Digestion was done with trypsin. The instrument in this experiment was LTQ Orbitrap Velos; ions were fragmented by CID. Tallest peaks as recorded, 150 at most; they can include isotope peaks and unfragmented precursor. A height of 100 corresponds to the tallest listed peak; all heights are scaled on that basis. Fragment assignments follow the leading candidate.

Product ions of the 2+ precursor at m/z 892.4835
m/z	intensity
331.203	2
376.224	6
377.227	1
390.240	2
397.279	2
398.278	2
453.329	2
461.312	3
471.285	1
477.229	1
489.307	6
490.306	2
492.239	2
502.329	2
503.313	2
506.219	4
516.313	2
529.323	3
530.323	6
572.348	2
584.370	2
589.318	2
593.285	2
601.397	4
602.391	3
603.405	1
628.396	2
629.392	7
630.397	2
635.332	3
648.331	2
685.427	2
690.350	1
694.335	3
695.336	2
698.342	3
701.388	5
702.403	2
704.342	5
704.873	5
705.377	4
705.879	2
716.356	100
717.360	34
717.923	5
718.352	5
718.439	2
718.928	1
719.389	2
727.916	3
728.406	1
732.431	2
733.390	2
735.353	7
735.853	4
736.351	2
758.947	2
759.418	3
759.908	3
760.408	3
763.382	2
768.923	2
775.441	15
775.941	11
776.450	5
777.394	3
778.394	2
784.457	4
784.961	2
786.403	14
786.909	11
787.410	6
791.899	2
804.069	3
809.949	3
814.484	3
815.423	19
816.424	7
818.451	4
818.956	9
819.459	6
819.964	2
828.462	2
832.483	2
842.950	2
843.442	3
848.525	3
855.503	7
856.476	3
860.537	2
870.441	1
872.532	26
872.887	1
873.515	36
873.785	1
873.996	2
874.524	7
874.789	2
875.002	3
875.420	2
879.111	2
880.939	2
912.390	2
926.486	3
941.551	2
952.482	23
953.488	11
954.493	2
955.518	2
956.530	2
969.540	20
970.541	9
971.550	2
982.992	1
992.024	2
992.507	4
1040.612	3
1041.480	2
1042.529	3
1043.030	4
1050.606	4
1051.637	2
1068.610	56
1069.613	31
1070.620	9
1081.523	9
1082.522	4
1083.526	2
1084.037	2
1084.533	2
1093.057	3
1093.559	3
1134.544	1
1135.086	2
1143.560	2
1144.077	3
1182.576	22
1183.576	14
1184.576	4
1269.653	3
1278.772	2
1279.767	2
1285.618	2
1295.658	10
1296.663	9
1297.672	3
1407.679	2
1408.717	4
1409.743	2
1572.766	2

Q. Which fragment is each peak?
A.
- 506.219: y4
- 716.356: y6
- 815.423: y7
- 952.482: y8
- 1081.523: y9
- 1182.576: y10
- 1295.658: y11
- 648.331: y11++
- 704.873: y12++
- 786.403: y13++
- 842.950: y14++
- 376.224: b3
- 489.307: b4
- 602.391: b5
- 832.483: b7
- 969.540: b8
- 1068.610: b9
- 717.923: b12++
- 775.441: b13++
- 818.956: b14++
- 698.342: y6-H2O
- 777.394: y13-H2O++
- 685.427: b6-H2O
- 1050.606: b9-H2O
- 809.949: b14-H2O++
- 461.312: a4
- 1040.612: a9
- 390.240: IYI internal
- 377.227: b3 isotope
- 490.306: b4 isotope
- 705.377: y12++ isotope
- 705.879: y12++ 2nd isotope
- 717.360: y6 isotope
- 775.941: b13++ isotope
- 786.909: y13++ isotope
- 787.410: y13++ 2nd isotope
- 816.424: y7 isotope
- 819.459: b14++ isotope
- 819.964: b14++ 2nd isotope
- 953.488: y8 isotope
- 954.493: y8 2nd isotope
- 970.541: b8 isotope
- 971.550: b8 2nd isotope
- 1069.613: b9 isotope
- 1070.620: b9 2nd isotope
- 1082.522: y9 isotope
- 1083.526: y9 2nd isotope
- 1084.533: y9 3rd isotope
- 1183.576: y10 isotope
- 1184.576: y10 2nd isotope
- 1296.663: y11 isotope
- 1297.672: y11 2nd isotope

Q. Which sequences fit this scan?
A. VIYIITEHVPIRDSE (99%)

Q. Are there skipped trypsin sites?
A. The peptide has 1, after R12.

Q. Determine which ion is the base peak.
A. Ion: y6. m/z: 716.356. Corresponds to the last 6 residues (PIRDSE), charge 1+.